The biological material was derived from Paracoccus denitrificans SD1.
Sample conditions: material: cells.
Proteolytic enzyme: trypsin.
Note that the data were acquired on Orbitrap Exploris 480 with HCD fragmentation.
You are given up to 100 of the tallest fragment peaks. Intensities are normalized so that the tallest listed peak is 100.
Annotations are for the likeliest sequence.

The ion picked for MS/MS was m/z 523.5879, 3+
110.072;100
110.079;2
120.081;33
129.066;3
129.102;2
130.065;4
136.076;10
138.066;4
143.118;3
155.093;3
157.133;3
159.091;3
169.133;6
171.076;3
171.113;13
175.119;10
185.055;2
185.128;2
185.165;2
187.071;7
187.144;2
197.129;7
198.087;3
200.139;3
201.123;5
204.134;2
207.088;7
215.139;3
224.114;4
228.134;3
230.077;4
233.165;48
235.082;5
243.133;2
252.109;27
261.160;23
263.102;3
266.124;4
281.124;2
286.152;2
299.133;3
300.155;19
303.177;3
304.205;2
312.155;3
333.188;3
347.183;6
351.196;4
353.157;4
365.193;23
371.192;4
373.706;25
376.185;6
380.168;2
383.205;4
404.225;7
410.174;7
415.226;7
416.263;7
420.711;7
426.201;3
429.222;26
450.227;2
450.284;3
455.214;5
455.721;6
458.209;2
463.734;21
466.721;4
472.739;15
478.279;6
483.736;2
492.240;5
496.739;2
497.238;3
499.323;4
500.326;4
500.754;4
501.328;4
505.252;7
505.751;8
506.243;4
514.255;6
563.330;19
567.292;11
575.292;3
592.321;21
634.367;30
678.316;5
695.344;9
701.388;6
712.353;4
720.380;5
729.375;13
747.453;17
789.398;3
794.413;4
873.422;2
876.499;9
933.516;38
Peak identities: 567.29 -> y5, 136.08 -> Imm-Y, 175.12 -> y1, 695.34 -> y6, 404.23 -> y4, 678.32 -> y6-NH3, 794.41 -> y7, 230.08 -> b2, 333.19 -> y3, 299.13 -> a3, 426.20 -> b4, 159.09 -> Imm-W
Candidates:
1. DNPVWYVQYASAR, probable
Modified residues: none
Chemical formula: C72H101N19O21
Theoretical neutral mass: 1567.7419 Da
Mass error: -0.0 ppm
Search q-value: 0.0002
Source protein: Arginine--tRNA ligase (argS, A1B373)
Residues: 445-457
Measured neutral mass: 1567.742 Da
Order taken from the database: D1-N2, P3-V4, W5-Y6, S11-A12
Likely also present: IGELAFLQR/2 at m/z 523.80, with 171.11 -> b2, 300.16 -> b3, 303.18 -> y2, 416.26 -> y3, 563.33 -> y4, 634.37 -> y5, 747.45 -> y6, 876.50 -> y7, 933.52 -> y8